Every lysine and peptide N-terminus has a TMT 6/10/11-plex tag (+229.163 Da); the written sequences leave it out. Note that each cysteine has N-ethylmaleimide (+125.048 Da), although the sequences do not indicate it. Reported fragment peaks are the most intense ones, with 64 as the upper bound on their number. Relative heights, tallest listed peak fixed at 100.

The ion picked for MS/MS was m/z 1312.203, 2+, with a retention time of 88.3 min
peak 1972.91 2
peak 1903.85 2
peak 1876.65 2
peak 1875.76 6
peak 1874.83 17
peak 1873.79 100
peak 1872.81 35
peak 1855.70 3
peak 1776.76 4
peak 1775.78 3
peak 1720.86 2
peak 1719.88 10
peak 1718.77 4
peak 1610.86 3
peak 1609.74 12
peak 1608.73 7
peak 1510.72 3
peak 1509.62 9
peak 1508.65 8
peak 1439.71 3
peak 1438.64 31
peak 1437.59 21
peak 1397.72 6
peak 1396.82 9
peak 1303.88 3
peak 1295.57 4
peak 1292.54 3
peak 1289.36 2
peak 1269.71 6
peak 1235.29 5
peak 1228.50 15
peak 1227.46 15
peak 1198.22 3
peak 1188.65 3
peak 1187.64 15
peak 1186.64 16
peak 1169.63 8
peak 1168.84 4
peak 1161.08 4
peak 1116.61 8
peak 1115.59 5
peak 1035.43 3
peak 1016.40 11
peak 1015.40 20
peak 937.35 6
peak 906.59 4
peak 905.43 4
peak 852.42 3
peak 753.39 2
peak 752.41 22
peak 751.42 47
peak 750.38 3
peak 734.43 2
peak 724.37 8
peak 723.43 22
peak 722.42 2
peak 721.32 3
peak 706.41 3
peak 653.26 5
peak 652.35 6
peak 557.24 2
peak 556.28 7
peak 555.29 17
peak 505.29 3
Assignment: GPGNPVPGPLAPLPDYMSEEK (0.99)
Modifications: only the fixed ones | Elemental formula: C113[13C]8H189N25[15N]2O35S | Theoretical neutral mass: 2622.3769 Da | Intensity explained: 53% | Cleavages seen: 12 of 20 | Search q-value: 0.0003 | Species: Mus musculus | Observed mass: 2622.391 Da | Residues whose order the peaks leave open: G1-N4, P9-L10, P12-L13, P14-D15, S18-E19, E20-K21
Fragment annotation: 751.42: b6, 1872.81: y15, 723.43: a6, 752.41: b6 isotope, 1437.59: y10, 1015.40: y6, 555.29: b4, 1186.64: b11, 1187.64: b11 isotope, 1227.46: y8, 1016.40: y6 isotope, 1396.82: b13, 1509.62: y11 isotope, 1508.65: y11, 1169.63: b11-17, 1608.73: b15, 556.28: b4 isotope, 1397.72: b13 isotope, 652.35: b5, 1115.59: b10, 1718.77: y13, 905.43: b8, 721.32: y4, 852.42: y5, 1855.70: y15-17, 505.29: y2, 1775.78: y14, 734.43: b6-17, 1972.91: b18-17

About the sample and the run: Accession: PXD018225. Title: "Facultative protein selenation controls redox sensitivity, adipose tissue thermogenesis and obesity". Species of origin: Mus musculus. Proteolysis: trypsin. Run on LTQ Orbitrap Velos, fragmented with CID. Fragment m/z values are accurate only to about 0.5.